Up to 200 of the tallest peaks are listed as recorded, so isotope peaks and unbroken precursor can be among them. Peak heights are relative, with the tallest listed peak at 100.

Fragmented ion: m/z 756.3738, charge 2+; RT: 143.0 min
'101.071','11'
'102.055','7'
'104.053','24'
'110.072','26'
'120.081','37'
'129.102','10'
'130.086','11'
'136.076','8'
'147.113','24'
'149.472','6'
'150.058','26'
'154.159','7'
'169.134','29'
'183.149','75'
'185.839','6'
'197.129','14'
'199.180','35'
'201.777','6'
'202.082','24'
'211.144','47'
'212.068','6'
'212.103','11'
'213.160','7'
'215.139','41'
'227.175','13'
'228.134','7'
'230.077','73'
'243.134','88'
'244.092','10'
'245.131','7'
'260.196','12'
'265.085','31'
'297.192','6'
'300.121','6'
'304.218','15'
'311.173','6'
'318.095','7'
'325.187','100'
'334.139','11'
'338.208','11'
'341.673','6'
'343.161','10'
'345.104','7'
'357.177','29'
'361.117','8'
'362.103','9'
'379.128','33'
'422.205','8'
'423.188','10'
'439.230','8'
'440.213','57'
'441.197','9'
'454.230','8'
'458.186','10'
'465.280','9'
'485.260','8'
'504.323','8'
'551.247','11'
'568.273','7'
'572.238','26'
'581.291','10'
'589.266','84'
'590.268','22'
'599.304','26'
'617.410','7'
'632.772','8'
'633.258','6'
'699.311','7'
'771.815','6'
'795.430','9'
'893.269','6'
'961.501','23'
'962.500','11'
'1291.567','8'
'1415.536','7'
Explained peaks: 150.06 -> y_1, 265.09 -> y_2, 379.13 -> y_3, 589.27 -> y_5, 243.13 -> b_2, 485.26 -> b_4, 599.30 -> b_5, 795.43 -> b_7, 361.12 -> y_3-H2O, 362.10 -> y_3-NH3, 572.24 -> y_5-NH3, 699.31 -> y_6-H2O, 338.21 -> b_3-H2O, 581.29 -> b_5-H2O, 102.06 -> a_1, 215.14 -> a_2, 311.17 -> internal-NPV, 325.19 -> internal-PVQ, 343.16 -> internal-IND, 357.18 -> internal-LEN, 439.23 -> internal-NPVQ, 440.21 -> internal-ENPV, 454.23 -> internal-LENP, 101.07 -> immonium Q, 104.05 -> immonium M, 590.27 -> y_5 isotope
Plausible peptides:
- ELLENPVQPINDM: almost certain, 99%
Modified residues: none
Formula: C65H106N16O23S
Matched intensity: 49%
Taxon: Homo sapiens
Measured neutral mass: 1510.733 Da
Peptide ends: one end was not made by the enzyme
Residues the ladder does not order: E1-L2, L3-E4, P6-V7, P9-I10

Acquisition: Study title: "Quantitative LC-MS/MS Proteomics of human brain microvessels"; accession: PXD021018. The material is from Homo sapiens. The digesting enzyme was trypsin. The mass spectrometer used was Q Exactive HF, with HCD as the fragmentation method.